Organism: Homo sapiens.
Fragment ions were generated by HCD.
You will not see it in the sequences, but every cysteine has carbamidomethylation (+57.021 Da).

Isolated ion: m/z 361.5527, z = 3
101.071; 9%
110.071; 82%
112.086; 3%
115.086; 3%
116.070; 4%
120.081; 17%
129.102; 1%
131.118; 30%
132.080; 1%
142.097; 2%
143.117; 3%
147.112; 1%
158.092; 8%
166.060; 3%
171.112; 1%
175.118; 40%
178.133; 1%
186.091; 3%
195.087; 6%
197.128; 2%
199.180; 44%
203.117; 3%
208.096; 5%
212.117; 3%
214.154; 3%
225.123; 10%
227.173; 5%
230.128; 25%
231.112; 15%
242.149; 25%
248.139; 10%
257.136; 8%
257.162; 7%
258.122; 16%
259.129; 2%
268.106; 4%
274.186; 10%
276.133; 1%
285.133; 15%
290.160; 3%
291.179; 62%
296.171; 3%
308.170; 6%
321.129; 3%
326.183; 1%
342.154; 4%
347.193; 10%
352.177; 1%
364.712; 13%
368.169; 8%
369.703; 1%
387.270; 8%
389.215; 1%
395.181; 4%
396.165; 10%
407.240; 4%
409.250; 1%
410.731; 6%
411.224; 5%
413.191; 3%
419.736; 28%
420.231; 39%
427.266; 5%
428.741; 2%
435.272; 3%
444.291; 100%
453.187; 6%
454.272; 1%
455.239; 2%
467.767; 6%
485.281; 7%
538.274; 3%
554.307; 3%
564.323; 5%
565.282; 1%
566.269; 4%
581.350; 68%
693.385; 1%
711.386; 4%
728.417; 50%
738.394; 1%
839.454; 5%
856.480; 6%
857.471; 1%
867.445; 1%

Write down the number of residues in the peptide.
9 residues.

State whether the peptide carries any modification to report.
No modifications to list.

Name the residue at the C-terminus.
R (arginine).

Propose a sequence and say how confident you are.
LLQFHGLVR
ID confidence: very high, 99%

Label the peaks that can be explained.
y1+ 175.118
y2+ 274.186
y3+ 387.270
y4+ 444.291
y5+ 581.350
y5++ 291.179
y6+ 728.417
y6++ 364.712
y7+ 856.480
y7++ 428.741
y8++ 485.281
b2+ 227.173
y1-NH3+ 158.092
y2-NH3+ 257.162
y4-NH3+ 427.266
y5-NH3+ 564.323
y6-NH3+ 711.386
y7-NH3+ 839.454
y7-NH3++ 420.231
a2+ 199.180
GL-CO internal 143.117
GL internal 171.112
HG internal 195.087
LQ-CO internal 214.154
LQ internal 242.149
QF-CO internal 248.139
FH-CO internal 257.136
QF internal 276.133
FH internal 285.133
HGL internal 308.170
FHG internal 342.154
LQF internal 389.215
HGLV internal 407.240
QFH internal 413.191
FHGL internal 455.239
immonium Q 101.071
immonium H 110.071
immonium R-NH3 112.086
immonium F 120.081

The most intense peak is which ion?
Identity of m/z 444.291: y4+ - the last 4 residues (GLVR), charge 1+.

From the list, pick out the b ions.
b2.